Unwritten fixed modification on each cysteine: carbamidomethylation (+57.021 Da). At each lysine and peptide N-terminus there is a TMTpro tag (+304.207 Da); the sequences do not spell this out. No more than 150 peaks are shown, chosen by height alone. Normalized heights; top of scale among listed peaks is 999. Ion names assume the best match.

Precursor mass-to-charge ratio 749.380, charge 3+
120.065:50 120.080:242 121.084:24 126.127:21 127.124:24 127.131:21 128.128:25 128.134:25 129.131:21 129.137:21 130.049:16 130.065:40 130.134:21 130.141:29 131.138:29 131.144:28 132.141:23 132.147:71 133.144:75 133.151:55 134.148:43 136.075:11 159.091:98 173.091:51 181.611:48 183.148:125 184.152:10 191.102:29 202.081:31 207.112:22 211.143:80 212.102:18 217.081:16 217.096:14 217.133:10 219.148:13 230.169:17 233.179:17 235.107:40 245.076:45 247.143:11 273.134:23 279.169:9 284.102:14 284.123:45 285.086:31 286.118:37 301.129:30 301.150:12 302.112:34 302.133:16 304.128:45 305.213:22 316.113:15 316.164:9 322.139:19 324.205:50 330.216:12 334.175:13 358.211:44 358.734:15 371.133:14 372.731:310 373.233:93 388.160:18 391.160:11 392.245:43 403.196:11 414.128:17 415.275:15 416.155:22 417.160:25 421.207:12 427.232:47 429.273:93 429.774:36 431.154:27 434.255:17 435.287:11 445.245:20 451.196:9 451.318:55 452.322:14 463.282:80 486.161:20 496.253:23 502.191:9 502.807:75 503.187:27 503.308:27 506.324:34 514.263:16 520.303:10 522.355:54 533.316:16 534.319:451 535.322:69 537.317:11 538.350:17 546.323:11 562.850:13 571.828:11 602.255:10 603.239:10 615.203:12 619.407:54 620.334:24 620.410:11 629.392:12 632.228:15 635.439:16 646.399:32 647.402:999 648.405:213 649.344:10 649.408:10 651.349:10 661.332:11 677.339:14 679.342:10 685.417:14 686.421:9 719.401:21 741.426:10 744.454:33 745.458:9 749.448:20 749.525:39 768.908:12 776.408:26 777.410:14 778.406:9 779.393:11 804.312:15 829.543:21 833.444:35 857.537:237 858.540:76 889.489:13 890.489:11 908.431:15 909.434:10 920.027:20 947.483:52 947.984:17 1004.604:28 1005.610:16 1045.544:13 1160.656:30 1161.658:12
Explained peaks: 120.065 (y1 +T) | 191.102 (y2 +A) | 392.245 (b1 +S) | 463.282 (b2 +A) | 534.319 (b3 +A) | 647.402 (b4 +L) | 744.454 (b5 +P) | 857.537 (b6 +I) | 1004.604 (b7 +F) | 173.091 (y2-H2O) | 302.133 (y3-H2O) | 417.160 (y4-H2O) | 603.239 (y5-H2O) | 804.312 (y7-H2O) | 629.392 (b4-H2O) | 1160.656 (b9-H2O) | 435.287 (a2) | 506.324 (a3) | 619.407 (a4) | 829.543 (a6) | 183.148 (internal-LP-CO) | 202.081 (internal-SN) | 207.112 (internal-FS-CO) | 211.143 (internal-LP) | 217.081 (internal-DE-CO) | 217.096 (internal-FS-H2O) | 219.148 (internal-FV-CO) | 235.107 (internal-FS) | 245.076 (internal-DE) | 247.143 (internal-FV) | 273.134 (internal-NW-CO) | 301.129 (internal-NW) | 301.150 (internal-VSN) | 302.112 (internal-WD) | 304.128 (internal-FSS-H2O) | 316.113 (internal-DEA) | 316.164 (internal-SFV-H2O) | 322.139 (internal-FSS) | 334.175 (internal-SFV) | 358.211 (internal-PIF) | 388.160 (internal-SNW) | 416.155 (internal-NWD) | 421.207 (internal-SSFV) | 431.154 (internal-WDE) | 445.245 (internal-PIFS) | 502.191 (internal-WDEA) | 503.187 (internal-SNWD) | 679.342 (internal-PIFSSF) | 120.080 (imm F) | 159.091 (imm W) | 305.213 (tag ion) | 126.127 (tag reporter) | 127.124 (tag reporter) | 127.131 (tag reporter) | 128.128 (tag reporter) | 128.134 (tag reporter) | 129.131 (tag reporter) | 129.137 (tag reporter) | 130.134 (tag reporter) | 130.141 (tag reporter) | 131.138 (tag reporter) | 131.144 (tag reporter) | 132.141 (tag reporter) | 132.147 (tag reporter) | 133.144 (tag reporter) | 133.151 (tag reporter) | 134.148 (tag reporter) | 121.084 (imm F+i) | 184.152 (internal-LP-CO+i) | 535.322 (b3+i) | 620.410 (a4+i) | 648.405 (b4+i) | 649.408 (b4+2i) | 745.458 (b5+i) | 858.540 (b6+i) | 1005.610 (b7+i) | 1161.658 (b9-H2O+i)
Assignment: SAALPIFSSFVSNWDEAT (very high)
Mods: only the fixed ones | Elemental formula: C97[13C]7H153N21[15N]2O32 | Protein's organism: Homo sapiens | Termini: one end was not made by the enzyme

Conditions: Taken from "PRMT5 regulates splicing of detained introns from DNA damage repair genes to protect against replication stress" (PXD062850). Sample origin: Homo sapiens. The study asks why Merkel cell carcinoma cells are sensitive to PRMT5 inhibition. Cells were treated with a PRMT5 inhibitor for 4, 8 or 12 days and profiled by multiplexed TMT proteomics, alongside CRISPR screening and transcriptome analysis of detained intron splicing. Enzymatic digestion was performed using trypsin. Recorded with HCD fragmentation (instrument: Orbitrap Eclipse).